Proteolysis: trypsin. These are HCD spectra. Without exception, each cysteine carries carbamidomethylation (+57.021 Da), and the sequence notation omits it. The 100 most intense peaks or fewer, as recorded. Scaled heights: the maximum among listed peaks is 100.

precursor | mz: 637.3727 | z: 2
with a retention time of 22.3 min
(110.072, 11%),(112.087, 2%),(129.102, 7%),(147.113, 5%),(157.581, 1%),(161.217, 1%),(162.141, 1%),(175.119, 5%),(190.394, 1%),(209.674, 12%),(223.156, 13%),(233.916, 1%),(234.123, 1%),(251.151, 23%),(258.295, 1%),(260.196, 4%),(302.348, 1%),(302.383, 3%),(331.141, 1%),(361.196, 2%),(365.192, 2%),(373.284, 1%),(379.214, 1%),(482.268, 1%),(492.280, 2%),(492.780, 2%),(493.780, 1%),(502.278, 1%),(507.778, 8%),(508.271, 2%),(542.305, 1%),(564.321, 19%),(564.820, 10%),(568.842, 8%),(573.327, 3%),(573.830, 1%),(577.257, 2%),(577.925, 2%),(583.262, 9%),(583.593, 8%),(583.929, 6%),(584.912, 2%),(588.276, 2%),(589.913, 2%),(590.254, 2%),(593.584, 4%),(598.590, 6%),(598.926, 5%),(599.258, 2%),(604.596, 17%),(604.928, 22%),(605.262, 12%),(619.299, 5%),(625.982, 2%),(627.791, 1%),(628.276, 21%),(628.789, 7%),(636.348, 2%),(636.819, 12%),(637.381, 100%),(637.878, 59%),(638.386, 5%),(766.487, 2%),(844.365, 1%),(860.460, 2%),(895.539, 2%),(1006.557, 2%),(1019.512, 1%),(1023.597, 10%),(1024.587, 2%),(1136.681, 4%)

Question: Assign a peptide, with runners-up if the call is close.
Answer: {"HLQEKHQLLK": 0.99}

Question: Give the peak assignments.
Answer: 251.151 = b2 | 564.321 = b9^2 | 223.156 = a2 | 110.072 = immonium H | 564.820 = b9^2+i | 1023.597 = y8 | 568.842 = y9^2 | 507.778 = b8^2 | 129.102 = y1-H2O | 147.113 = y1 | 260.196 = y2 | 1136.681 = y9 | 766.487 = y6 | 895.539 = y7 | 361.196 = b3-H2O | 373.284 = y3 | 379.214 = b3

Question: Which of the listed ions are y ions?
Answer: y1, y2, y3, y6, y7, y8 and y9.

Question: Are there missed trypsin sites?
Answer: 1 altogether: after K5.

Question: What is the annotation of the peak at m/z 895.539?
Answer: The peak at m/z 895.539 comes from y7, that is, the last 7 residues (EKHQLLK), charge 1+.

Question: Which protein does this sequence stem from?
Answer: STE20-like serine/threonine-protein kinase (SLK, Q9H2G2), residues 1015 to 1024.